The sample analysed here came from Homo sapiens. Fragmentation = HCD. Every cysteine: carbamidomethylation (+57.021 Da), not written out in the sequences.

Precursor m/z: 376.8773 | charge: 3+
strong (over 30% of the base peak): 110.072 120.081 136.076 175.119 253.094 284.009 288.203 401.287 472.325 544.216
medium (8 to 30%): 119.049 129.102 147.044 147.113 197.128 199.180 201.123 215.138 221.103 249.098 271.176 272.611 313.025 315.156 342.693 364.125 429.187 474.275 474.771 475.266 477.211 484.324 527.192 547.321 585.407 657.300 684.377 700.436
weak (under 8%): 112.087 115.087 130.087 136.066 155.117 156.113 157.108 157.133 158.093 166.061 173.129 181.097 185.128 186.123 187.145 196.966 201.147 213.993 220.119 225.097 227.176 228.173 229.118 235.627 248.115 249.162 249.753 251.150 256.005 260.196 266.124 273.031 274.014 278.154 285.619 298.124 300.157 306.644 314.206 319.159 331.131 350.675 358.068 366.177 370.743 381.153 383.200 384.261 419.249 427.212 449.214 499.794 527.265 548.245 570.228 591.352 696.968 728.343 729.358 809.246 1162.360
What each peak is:
175.119,y1
288.203,y2
401.287,y3
201.147,y3++
472.325,y4
585.407,y5
700.436,y6
419.249,y7++
429.187,b3
544.216,b4
272.611,b4++
657.300,b5
728.343,b6
157.108,y1-H2O
158.093,y1-NH3
271.176,y2-NH3
384.261,y3-NH3
474.275,y8-H2O++
474.771,y8-NH3++
527.192,b4-NH3
157.133,LA-CO internal
185.128,LA internal
199.180,LL-CO internal
201.123,DL-CO internal
225.097,HD-CO internal
227.176,LL internal
229.118,DL internal
253.094,HD internal
266.124,QH internal
300.157,DLA internal
366.177,HDL internal
381.153,QHD internal
110.072,immonium H
112.087,immonium R-NH3
136.076,immonium Y
Proposed peptide: YQHDLALLR 99%
Chemical formula: C51H81N15O14
Calculated monoisotopic mass: 1127.6087 Da
Bond coverage: 7 of 8
From protein: Coagulation factor XII (F12, P00748)
Residues: 458-466
Taxon: Homo sapiens
Neutral mass: 1127.610 Da
Stretches of unproven order: Y1-Q2